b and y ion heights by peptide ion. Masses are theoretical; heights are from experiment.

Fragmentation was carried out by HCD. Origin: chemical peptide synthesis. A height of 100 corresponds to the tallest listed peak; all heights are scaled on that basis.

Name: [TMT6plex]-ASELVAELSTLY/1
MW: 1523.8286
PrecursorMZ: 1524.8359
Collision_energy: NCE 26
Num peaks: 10
301.207 4 b1
517.282 11 b3
630.366 17 b4
729.434 48 b5
800.472 39 b6
929.514 78 b7
1042.598 100 b8
1129.630 50 b9
1230.678 32 b10
1343.762 43 b11

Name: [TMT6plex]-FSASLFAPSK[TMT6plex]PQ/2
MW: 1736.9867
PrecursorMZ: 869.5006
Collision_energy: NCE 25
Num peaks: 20
147.076 3 y1
244.129 25 y2
377.239 10 b1
464.271 5 b2
535.308 10 b3
601.387 4 y3
622.340 12 b4
688.419 2 y4
735.424 19 b5
747.940 100 b10++
785.472 53 y5
796.466 11 b11++
856.509 25 y6
882.492 27 b6
953.529 42 b7
1003.577 17 y7
1116.661 8 y8
1203.693 6 y9
1361.763 6 y11
1494.872 3 b10

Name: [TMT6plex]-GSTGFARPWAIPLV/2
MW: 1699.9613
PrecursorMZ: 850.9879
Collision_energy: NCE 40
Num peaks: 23
231.170 32 y2
287.192 19 b1
328.223 47 y3
374.224 16 b2
441.307 4 y4
453.753 32 b7++
475.271 13 b3
502.280 5 b8++
532.293 24 b4
595.319 29 b9++
630.838 100 b10++
679.361 67 b5
687.380 52 b11++
735.906 27 b12++
750.398 35 b6
792.448 13 b13++
906.500 7 b7
1189.632 12 b9
1226.704 16 y11
1260.669 19 b10
1327.752 12 y12
1373.753 14 b11
1414.784 7 y13

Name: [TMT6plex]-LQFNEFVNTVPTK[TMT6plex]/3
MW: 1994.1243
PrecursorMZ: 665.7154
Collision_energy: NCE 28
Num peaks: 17
287.692 15 y3++
337.226 2 y4++
376.276 5 y1
471.313 1 b2
477.323 3 y2
574.376 100 y3
673.445 5 y4
689.382 1 y10++
732.424 2 b4
774.492 1 y5
861.467 14 b5
888.535 3 y6
1008.535 15 b6
1107.604 13 b7
1221.646 2 b8
1322.694 2 b9
1421.763 2 b10

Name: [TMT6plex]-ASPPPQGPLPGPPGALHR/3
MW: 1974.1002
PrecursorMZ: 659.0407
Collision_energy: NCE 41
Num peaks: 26
175.119 25 y1
301.207 14 b1
312.178 7 y2
325.690 20 y6++
374.217 35 y7++
388.239 86 b2
402.727 3 y8++
425.262 4 y3
451.254 6 y9++
485.292 18 b3
496.299 4 y4
553.320 12 y5
582.345 6 b4
650.373 51 y6
747.426 21 y7
804.448 31 y8
807.456 19 b6
864.478 38 b7
901.500 100 y9
961.530 1 b8
1014.584 5 y10
1074.615 2 b9
1111.637 6 y11
1168.659 8 y12
1296.717 1 y13
1393.770 2 y14

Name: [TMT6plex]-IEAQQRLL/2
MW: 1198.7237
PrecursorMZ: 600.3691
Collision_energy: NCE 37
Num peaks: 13
132.102 14 y1
245.186 14 y2
343.254 48 b1
401.287 10 y3
472.297 52 b2
478.280 100 b6++
529.346 5 y4
534.822 44 b7++
657.404 10 y5
671.393 67 b4
728.441 53 y6
799.451 22 b5
857.484 56 y7

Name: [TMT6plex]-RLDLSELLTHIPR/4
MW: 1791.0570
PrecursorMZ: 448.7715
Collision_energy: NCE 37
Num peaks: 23
175.119 20 y1
193.639 2 b1++
261.661 20 y4++
272.172 43 y2
307.695 25 b3++
312.185 6 y5++
364.237 3 b4++
368.727 1 y6++
385.256 30 y3
407.753 13 b5++
472.274 100 b6++
522.315 29 y4
528.816 56 b7++
585.358 17 b8++
614.382 6 b3
623.362 23 y5
635.882 5 b9++
736.446 4 y6
814.498 2 b5
849.531 1 y7
943.541 18 b6
1056.625 8 b7
1169.709 1 b8